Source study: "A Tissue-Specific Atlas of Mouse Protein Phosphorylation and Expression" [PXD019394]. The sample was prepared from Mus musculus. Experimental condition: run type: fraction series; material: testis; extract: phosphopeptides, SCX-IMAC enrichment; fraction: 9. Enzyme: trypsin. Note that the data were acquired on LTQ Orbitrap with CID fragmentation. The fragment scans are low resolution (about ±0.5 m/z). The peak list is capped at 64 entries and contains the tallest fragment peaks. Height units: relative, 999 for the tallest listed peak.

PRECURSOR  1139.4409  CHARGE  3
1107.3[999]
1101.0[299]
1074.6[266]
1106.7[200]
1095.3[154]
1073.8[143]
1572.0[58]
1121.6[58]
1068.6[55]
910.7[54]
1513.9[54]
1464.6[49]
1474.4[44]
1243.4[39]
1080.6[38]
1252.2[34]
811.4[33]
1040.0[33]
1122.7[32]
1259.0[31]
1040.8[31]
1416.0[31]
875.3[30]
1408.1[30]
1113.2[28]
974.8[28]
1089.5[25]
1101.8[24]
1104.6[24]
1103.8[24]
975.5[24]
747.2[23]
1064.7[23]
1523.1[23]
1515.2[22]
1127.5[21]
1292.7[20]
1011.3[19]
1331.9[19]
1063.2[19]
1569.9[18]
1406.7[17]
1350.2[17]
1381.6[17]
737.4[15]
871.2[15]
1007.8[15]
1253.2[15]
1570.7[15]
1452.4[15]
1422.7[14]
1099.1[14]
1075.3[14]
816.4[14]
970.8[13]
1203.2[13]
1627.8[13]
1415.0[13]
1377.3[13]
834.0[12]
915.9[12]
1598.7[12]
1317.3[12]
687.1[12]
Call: AESSDS[+79.9663]GAES[+79.9663]EEEEAQEELKGAEQSGSDDKK, probability 0.40; else AES[+79.9663]SDSGAES[+79.9663]EEEEAQEELKGAEQSGSDDKK, probability 0.15; else AESS[+79.9663]DSGAES[+79.9663]EEEEAQEELKGAEQSGSDDKK, probability 0.15; else anything else, probability 0.30
What each peak is, assuming the first: [(1121.6, "y11"), (910.7, "y17++"), (1252.2, "y22++"), (1095.3, "y20-H2O++"), (1106.7, "precursor-H3PO4+++"), (1122.7, "y11 iso1")]